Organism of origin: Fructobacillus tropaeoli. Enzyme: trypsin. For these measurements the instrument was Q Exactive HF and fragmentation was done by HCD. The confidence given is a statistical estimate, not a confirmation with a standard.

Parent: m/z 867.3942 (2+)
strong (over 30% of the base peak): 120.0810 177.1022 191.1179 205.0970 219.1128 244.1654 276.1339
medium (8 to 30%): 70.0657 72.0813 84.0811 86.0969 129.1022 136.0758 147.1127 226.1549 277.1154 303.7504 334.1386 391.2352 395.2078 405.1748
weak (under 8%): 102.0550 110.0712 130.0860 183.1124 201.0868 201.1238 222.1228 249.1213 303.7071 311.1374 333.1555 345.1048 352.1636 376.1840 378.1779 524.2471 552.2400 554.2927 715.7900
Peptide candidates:
* AFGFEVNADNDYFPK - secure, 99%
Mods: none
Calculated monoisotopic mass: 1732.7733 Da
Share of listed intensity explained: 83%
Bonds covered: 7 of 14
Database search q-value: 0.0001
Stretches of unproven order: A1-F2, F4-E5, V6-D11
Peak annotations: 120.0810 = imm(F), 244.1654 = y2, 191.1179 = a2, 276.1339 = b3, 219.1128 = b2, 177.1022 = FG-CO internal, 205.0970 = FG internal, 72.0813 = imm(V), 391.2352 = y3, 70.0657 = imm(P), 334.1386 = GFE internal, 147.1127 = y1, 129.1022 = y1-H2O, 136.0758 = imm(Y), 226.1549 = y2-H2O, 84.0811 = imm(K-NH3), 554.2927 = y4, 102.0550 = imm(E), 130.0860 = y1-NH3, 376.1840 = FEV internal, 311.1374 = YF internal, 524.2471 = a5, 352.1636 = FGF internal, 345.1048 = DND internal, 552.2400 = b5